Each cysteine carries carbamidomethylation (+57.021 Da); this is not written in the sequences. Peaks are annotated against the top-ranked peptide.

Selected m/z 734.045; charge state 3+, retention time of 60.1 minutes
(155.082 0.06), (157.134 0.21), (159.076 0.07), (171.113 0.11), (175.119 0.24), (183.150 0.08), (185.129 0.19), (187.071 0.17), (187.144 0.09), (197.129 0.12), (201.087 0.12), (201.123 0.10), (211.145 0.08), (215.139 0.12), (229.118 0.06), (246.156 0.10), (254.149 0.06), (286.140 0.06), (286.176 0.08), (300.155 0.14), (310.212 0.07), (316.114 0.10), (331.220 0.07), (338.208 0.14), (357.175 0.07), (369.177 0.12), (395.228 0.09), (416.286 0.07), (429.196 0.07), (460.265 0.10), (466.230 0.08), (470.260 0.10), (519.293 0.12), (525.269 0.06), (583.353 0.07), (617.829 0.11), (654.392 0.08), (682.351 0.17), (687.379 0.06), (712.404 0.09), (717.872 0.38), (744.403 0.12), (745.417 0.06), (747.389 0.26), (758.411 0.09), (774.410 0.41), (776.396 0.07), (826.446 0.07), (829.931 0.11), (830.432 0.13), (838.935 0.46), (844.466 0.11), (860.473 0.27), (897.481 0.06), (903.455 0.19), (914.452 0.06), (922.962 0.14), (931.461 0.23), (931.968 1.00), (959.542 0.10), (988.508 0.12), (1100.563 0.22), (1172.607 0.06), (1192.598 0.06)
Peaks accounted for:
175.119  y1
331.220  y2
460.265  y3
617.829  y10++
682.351  y11++
717.872  y12++
774.410  y13++
838.935  y14++
903.455  y15++
931.968  y16++
988.508  y17++
338.208  b3
395.228  b4
829.931  y14-H2O++
922.962  y16-H2O++
776.396  b14-NH3++
197.129  a2
310.212  a3
1100.563  prec++
157.134  int(LA-CO)
159.076  int(GE-CO)
171.113  int(IG)
185.129  int(LA)
187.071  int(GE)
201.087  int(AE)
201.123  int(EV-CO)
229.118  int(EV)
300.155  int(IGE)
316.114  int(GEE)
429.196  int(IGEE)
830.432  y14-H2O++ 13C
Leading candidate: [Gln->pyro-Glu]-QIIGEELAEVVEKFGDERR - high
Formula: C96H154N26O33; Explained intensity: 64%; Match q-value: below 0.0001; From protein: DNA gyrase subunit A (gyrA, Q0RUP1); Precursor neutral mass: 2199.113 Da

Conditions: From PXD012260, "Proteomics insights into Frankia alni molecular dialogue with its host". Origin (species): Frankia alni ACN14a. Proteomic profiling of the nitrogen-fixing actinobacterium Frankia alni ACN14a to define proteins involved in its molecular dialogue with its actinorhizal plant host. Recorded for this sample: strain: ACN14a. Enzyme: trypsin. What were the spectra measured on? Q Exactive.